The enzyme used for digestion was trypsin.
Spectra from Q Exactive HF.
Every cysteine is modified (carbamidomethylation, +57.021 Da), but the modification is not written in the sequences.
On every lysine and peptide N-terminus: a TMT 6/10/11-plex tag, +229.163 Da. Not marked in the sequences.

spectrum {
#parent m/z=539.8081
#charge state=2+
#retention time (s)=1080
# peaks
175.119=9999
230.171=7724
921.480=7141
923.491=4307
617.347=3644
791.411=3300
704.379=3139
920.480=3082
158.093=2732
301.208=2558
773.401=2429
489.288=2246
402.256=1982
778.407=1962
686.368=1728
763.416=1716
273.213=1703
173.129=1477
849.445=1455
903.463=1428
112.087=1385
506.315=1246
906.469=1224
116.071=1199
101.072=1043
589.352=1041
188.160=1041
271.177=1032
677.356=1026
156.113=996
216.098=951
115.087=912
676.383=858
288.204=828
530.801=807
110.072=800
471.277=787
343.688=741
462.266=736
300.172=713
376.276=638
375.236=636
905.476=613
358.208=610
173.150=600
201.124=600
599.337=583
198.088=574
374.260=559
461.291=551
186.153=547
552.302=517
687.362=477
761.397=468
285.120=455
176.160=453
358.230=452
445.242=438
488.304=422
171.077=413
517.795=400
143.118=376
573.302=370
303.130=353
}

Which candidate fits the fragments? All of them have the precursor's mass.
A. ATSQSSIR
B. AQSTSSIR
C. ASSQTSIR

ATSQSSIR, choice A. Series b and y, matched ions: 12 for A, 9 for B and 7 for C.

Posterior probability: 99%
What each peak is:
101.072,Imm-Q
112.087,Imm-R-NH3
158.093,y1-NH3
173.129,int SI-CO
175.119,y1
198.088,int SQ-H2O
201.124,int SI
216.098,int SQ
230.171,whole tag
271.177,y2-NH3
273.213,a1
285.120,int SQS-H2O
288.204,y2
301.208,b1
303.130,int SQS
358.208,y3-NH3
374.260,a2
375.236,y3
402.256,b2
445.242,y4-NH3
461.291,a3
462.266,y4
471.277,b3-H2O
489.288,b3
530.801,precursor-H2O++
573.302,y5-NH3
589.352,a4
599.337,b4-H2O
617.347,b4
676.383,a5
677.356,y6
686.368,b5-H2O
704.379,b5
763.416,a6
773.401,b6-H2O
778.407,y7
791.411,b6